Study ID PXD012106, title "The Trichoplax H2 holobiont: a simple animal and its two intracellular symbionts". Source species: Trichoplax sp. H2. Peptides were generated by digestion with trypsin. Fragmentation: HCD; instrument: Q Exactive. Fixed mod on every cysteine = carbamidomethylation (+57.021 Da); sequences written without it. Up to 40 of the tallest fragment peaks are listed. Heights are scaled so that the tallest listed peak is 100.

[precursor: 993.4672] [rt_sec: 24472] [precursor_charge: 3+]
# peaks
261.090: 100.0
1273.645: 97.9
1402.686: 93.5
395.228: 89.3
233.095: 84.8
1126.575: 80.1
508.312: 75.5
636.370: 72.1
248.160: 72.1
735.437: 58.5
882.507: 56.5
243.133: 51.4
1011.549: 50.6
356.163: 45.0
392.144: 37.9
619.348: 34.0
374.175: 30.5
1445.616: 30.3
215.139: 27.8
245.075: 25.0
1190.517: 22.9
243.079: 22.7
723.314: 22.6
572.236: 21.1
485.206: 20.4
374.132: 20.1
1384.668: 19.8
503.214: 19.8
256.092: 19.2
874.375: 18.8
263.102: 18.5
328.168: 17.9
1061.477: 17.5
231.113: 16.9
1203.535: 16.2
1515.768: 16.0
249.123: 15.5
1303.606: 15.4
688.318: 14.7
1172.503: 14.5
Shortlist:
#1 EMIESIDKDEN[Deamidated]GTIEFDEFVQLFTK, 90%
Modified residues: deamidation on N11; Calculated mass: 2977.3791 Da; Precursor mass error: +0.2 ppm; Bonds covered: 16 of 24; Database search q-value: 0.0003; Measured neutral mass: 2977.380 Da; Order not shown by the fragments: E1-M2, S5-D9, N11-T13, T24-K25
Matched peaks: 248.160 is y2, 395.228 is y3, 508.312 is y4, 636.370 is y5, 735.437 is y6, 882.507 is y7, 1011.549 is y8, 1126.575 is y9, 1273.645 is y10, 1402.686 is y11, 1515.768 is y12, 261.090 is b2, 374.175 is b3, 503.214 is b4, 1061.477 is b9, 1190.517 is b10, 619.348 is y5-17, 1384.668 is y11-18, 243.079 is b2-18, 356.163 is b3-18, 485.206 is b4-18, 572.236 is b5-18, 1172.503 is b10-18, 1445.616 is b13-18, 723.314 is b13-18^2+, 233.095 is a2, 215.139 is TI internal, 231.113 is FT-18 internal, 243.133 is IE internal, 245.075 is DE internal, 249.123 is FT internal, 263.102 is FD internal, 374.132 is EFD-18 internal, 392.144 is EFD internal